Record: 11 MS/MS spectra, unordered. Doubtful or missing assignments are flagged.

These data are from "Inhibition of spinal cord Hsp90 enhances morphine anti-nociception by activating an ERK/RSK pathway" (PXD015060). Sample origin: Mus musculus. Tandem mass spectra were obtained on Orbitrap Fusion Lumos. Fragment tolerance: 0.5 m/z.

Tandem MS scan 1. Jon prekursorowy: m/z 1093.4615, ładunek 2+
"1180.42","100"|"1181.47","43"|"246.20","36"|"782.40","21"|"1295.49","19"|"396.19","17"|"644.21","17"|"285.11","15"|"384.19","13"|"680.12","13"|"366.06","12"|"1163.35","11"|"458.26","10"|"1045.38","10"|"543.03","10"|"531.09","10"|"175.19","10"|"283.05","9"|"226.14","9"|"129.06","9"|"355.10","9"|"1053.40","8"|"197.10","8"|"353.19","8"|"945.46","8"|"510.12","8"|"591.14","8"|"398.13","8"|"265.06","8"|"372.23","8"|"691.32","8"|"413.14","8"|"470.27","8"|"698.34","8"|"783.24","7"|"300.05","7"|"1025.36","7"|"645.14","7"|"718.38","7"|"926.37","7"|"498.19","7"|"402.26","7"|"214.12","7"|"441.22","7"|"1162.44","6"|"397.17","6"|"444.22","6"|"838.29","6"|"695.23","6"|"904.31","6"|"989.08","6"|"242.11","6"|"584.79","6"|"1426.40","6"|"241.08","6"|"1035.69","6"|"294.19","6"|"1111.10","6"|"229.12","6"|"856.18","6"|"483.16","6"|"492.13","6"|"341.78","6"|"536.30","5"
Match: GPQLFHMDPS(ph)GTFVQCDAR, 0.55; else GPQLFHMDPSGT(ph)FVQCDAR, 0.45
Positional isomers that this scan does not fully resolve.
Precursor neutral mass: 2184.908 Da
Annotation for the leading candidate:
175.19  y1
229.12  y2-17
246.20  y2
265.06  b3-18
283.05  b3
396.19  b4
397.17  b4 isotope
543.03  b5
680.12  b6
691.32  y6
838.29  y7
926.37  b8
1163.35  y10

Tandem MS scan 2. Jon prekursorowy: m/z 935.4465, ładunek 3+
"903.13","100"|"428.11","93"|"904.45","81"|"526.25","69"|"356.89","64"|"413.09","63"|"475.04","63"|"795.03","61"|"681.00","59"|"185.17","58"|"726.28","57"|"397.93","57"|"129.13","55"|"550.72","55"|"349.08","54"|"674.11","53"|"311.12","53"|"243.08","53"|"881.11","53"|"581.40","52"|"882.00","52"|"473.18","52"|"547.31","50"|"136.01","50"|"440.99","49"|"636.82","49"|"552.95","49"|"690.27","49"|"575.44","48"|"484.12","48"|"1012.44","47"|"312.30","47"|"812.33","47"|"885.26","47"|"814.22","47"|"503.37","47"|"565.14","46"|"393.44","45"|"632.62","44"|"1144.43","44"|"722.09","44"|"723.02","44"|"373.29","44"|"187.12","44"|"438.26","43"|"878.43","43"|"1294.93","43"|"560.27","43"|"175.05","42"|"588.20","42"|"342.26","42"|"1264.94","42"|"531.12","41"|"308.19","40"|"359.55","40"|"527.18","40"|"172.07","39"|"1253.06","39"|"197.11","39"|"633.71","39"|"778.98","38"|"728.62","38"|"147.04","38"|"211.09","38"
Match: LRSEEEEAAAAASGASPAARPEAPQT(ph)R isolated at M+1, 0.90
Modifications: phosphorylation on T26; Bond coverage: 7 of 26; Precursor neutral mass: 2803.318 Da (M+1 peak); Stretches of unproven order: L1-E5, E6-A12, S13-R20, E22-A23, Q25-T26
Annotation:
175.05  y1
308.19  b5^2+
484.12  y3
526.25  y15^3+
581.40  y4
878.43  y7
1012.44  b21^2+

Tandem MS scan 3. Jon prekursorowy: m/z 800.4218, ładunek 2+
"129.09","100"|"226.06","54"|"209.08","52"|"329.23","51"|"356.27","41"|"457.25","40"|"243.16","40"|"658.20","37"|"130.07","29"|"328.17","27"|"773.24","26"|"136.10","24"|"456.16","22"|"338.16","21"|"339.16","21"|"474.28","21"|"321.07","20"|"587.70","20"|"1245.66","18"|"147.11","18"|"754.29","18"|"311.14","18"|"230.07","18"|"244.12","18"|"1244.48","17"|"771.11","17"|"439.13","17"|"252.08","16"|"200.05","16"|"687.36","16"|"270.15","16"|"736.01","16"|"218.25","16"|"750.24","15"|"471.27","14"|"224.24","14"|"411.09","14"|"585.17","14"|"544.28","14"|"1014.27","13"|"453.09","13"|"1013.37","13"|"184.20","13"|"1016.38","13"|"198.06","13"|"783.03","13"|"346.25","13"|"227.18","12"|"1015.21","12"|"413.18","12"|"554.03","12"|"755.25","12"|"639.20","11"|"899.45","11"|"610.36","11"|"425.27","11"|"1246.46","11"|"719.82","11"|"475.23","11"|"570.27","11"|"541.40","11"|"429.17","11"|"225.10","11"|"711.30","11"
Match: KNITKPKGFVGS(ph)DK isolated at M+1, 0.98
Modifications: phosphorylation on S12; Bond coverage: 7 of 13; Precursor neutral mass: 1598.829 Da (M+1 peak); Stretches of unproven order: K5-F9, V10-G11, S12-D13
Annotation:
129.09  y1-18
147.11  y1
226.06  b2-17
243.16  b2
328.17  a3
338.16  b3-18
356.27  b3
411.09  y3-18
429.17  y3
439.13  b4-18
457.25  b4
585.17  y5
736.01  y13^2+
899.45  y8-18

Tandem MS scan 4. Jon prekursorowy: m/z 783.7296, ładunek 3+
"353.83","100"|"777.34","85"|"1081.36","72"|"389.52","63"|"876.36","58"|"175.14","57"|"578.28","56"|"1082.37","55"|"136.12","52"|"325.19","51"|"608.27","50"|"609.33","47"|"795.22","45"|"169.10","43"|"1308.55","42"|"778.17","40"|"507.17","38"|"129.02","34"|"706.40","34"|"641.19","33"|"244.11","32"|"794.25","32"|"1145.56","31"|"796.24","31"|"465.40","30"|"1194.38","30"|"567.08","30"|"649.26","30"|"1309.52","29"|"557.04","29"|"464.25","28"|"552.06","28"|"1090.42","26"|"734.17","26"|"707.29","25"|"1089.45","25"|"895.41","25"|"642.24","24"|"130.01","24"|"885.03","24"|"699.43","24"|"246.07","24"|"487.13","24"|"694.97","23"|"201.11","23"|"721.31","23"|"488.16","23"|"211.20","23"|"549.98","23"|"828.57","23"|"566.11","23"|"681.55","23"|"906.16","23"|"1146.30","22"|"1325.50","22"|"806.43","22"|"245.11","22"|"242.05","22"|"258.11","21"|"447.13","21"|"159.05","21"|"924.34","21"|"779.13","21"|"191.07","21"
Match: unidentified
Precursor neutral mass: 2348.167 Da

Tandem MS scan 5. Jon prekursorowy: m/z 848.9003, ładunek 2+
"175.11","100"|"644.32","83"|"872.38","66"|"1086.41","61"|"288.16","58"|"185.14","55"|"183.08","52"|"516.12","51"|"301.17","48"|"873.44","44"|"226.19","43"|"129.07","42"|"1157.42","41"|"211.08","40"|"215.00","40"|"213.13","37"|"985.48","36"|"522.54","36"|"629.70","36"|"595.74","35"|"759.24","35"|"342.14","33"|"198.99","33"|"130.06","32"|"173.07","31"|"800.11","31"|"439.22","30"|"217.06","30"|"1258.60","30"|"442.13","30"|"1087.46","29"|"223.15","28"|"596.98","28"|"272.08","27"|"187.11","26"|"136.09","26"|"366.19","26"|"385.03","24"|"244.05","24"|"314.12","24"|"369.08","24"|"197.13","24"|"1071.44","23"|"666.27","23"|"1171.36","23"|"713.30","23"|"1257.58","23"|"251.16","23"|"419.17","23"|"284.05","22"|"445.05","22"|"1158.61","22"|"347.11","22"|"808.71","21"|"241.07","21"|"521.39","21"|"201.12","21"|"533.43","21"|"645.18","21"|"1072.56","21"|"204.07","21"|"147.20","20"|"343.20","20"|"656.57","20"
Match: LCAAT(ph)ATILDKPEDR, 0.95
Modifications: phosphorylation on T5; Bond coverage: 11 of 14; Precursor neutral mass: 1695.786 Da; Stretches of unproven order: L1-C2, A4-T5, E13-D14
Annotation:
175.11  y1
198.99  b2-18
217.06  b2
272.08  y2-18
288.16  b3
419.17  y3
442.13  b5-98
516.12  y4
644.32  y5
645.18  y5 isotope
656.57  y12-98^2+
759.24  y6
800.11  p-98^2+
872.38  y7
873.44  y7 isotope
985.48  y8
1086.41  y9
1087.46  y9 isotope
1157.42  y10
1158.61  y10 isotope

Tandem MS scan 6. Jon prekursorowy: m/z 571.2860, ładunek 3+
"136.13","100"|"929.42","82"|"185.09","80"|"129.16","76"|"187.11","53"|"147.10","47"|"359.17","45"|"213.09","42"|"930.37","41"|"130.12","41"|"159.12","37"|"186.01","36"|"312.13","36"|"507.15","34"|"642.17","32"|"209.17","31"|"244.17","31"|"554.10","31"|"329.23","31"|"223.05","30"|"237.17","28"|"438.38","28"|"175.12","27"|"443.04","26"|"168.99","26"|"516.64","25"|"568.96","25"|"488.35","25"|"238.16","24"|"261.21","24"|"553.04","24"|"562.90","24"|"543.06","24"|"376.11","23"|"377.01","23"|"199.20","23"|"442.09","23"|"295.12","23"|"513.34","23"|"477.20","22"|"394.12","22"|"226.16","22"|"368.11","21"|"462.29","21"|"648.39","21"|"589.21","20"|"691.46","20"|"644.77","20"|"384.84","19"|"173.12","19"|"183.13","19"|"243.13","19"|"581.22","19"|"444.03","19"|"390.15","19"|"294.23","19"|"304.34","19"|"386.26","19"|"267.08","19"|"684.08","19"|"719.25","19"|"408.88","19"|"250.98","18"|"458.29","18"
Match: (ac)-KSSKDKPAWSLS(ph)AGK, 0.35; else (ac)-KSSKDKPAWS(ph)LSAGK, 0.15; else EGES(ph)KSIVIWIENK, 0.15
Precursor neutral mass: 1710.836 Da
Annotation for the leading candidate:
129.16  y1-18
147.10  y1
159.12  immonium W
237.17  b4^2+
442.09  y4
443.04  b8^2+
562.90  y10^2+
642.17  y6

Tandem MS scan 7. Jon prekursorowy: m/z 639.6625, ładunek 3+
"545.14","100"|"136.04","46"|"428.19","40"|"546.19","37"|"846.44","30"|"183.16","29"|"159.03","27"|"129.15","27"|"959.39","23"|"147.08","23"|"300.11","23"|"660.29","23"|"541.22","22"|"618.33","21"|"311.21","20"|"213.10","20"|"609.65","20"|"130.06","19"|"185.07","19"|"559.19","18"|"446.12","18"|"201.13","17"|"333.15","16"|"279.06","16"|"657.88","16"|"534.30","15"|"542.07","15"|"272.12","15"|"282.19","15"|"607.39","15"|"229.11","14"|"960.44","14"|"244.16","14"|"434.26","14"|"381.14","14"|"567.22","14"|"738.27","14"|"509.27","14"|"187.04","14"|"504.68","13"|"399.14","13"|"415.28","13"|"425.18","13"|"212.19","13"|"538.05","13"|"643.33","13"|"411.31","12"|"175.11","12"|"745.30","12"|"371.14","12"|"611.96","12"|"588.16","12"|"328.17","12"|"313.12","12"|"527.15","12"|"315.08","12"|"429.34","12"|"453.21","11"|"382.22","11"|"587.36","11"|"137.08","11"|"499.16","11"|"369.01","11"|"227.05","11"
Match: none found
Precursor neutral mass: 1915.966 Da

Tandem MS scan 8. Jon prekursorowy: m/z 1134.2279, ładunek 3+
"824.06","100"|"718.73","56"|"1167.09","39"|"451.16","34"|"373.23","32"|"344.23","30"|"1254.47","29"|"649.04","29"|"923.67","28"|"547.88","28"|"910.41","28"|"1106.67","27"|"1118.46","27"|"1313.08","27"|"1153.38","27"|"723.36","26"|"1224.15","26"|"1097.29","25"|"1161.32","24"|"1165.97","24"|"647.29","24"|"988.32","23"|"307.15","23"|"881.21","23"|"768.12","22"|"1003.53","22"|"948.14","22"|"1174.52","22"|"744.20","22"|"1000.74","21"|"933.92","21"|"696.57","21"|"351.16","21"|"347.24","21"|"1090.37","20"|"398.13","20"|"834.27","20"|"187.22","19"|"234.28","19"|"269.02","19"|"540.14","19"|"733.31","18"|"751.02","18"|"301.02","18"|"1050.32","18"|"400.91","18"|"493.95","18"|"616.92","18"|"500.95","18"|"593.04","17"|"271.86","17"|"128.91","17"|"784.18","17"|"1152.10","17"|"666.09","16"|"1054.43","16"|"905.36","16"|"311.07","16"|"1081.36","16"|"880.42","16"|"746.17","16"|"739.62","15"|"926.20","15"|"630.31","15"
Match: unidentified
Precursor neutral mass: 3399.662 Da

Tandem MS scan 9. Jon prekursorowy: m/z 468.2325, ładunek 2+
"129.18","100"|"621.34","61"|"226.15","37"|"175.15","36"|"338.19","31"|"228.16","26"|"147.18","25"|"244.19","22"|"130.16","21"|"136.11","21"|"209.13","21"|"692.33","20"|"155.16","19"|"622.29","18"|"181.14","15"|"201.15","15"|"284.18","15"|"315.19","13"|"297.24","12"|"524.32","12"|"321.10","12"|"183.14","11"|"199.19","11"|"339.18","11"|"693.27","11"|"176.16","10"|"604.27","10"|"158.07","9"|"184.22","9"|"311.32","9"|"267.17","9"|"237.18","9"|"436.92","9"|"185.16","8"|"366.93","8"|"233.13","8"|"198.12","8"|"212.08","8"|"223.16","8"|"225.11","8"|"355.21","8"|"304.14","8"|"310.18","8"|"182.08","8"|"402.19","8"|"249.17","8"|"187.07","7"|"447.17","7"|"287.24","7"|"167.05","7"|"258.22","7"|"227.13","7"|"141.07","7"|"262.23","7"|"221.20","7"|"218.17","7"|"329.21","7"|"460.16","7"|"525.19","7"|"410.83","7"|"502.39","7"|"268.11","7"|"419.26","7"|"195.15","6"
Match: KPLDS(ph)APK, 0.50; else QT(ph)TPLPAK, 0.20
The fragments do not clearly separate these candidates.
Precursor neutral mass: 934.450 Da
Annotation for the leading candidate:
129.18  y1-18
147.18  y1
198.12  a2
209.13  b2-17
226.15  b2
244.19  y2
262.23  b5-98^2+
297.24  y3-18
311.32  a3 or b5^2+
315.19  y3
604.27  b5-17
621.34  b5
622.29  b5 isotope
692.33  b6

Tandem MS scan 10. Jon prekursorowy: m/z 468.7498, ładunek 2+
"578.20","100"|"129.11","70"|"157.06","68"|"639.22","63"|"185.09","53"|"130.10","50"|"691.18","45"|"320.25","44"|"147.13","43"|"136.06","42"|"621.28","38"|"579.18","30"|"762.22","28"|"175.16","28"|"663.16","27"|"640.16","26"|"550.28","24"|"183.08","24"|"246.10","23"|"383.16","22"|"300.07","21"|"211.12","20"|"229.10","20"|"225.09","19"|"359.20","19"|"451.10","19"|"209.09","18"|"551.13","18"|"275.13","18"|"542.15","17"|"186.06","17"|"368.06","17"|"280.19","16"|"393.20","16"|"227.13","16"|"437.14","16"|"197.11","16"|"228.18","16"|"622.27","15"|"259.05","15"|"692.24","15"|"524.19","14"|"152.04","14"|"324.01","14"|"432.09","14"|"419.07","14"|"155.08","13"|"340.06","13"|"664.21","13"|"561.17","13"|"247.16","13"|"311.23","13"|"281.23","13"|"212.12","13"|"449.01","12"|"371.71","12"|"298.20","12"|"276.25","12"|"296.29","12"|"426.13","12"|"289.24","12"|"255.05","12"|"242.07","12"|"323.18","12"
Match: SPLS(ph)LIAR, 0.95
Modifications: phosphorylation on S4; Bond coverage: 5 of 7; Precursor neutral mass: 935.485 Da; Stretches of unproven order: S1-P2, S4-L5
Annotation:
157.06  a2
175.16  y1
185.09  b2
229.10  y2-17
246.10  y2
280.19  b3-18
298.20  b3
320.25  y5^2+
359.20  y3
578.20  b5
579.18  b5 isotope
639.22  y5
640.16  y5 isotope
691.18  b6
692.24  b6 isotope
762.22  b7

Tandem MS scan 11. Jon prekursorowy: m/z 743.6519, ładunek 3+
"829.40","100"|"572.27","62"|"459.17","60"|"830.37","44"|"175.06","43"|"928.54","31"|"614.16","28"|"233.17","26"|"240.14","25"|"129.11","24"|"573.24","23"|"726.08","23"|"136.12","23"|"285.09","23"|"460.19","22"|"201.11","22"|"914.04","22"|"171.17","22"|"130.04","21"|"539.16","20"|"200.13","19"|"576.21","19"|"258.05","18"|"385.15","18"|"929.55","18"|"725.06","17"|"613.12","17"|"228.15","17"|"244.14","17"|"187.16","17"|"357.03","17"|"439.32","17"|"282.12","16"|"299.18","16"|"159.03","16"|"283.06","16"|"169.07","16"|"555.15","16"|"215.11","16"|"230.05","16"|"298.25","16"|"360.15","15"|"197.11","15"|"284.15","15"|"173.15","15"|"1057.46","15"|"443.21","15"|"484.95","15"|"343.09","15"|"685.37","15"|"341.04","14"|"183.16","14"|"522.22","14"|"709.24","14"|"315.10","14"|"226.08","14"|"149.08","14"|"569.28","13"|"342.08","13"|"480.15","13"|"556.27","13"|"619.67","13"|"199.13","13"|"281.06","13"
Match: none found
Precursor neutral mass: 2227.934 Da